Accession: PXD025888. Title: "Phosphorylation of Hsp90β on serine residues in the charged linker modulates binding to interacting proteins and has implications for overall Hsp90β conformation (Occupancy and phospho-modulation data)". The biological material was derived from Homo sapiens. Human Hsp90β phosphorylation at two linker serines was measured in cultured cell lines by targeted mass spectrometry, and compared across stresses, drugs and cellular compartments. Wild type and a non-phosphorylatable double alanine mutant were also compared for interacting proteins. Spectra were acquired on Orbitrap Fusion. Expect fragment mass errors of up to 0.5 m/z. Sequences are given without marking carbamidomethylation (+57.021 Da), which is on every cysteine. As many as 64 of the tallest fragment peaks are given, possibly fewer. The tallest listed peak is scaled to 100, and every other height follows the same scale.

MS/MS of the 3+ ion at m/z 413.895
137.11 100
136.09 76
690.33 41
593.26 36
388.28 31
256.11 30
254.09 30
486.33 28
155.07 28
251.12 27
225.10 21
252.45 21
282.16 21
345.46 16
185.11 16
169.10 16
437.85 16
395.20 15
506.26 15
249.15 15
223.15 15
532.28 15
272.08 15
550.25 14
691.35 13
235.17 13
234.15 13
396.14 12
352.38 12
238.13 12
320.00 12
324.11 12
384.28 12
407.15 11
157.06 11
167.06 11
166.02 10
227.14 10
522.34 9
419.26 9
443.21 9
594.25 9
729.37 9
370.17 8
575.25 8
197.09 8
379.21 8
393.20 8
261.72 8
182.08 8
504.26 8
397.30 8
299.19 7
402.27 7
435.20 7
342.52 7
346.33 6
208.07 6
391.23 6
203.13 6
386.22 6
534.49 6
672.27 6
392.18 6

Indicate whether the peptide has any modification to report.
Yes. To be listed: a heavy SILAC label on K1 and a heavy SILAC label on K10.

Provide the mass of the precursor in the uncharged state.
The expression (m/z − 1.00728) × 3 evaluates to 1238.663 Da.

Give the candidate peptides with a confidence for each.
K(+8.01)YLHPSSYTK(+8.01) (confidence 0.99)

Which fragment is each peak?
y(1): 155.07
y(2): 256.11
y(3): 419.26
y(4): 506.26
y(4)++: 254.09
y(5): 593.26
y(6): 690.33
b(4): 550.25
b(5)++: 324.11
y(1)-H2O: 137.11
y(2)-H2O: 238.13
y(6)-H2O: 672.27
b(2)-H2O: 282.16
b(3)-H2O: 395.20
b(4)-H2O: 532.28
a(2): 272.08
imm Y: 136.09
y(5) M+1: 594.25
y(6) M+1: 691.35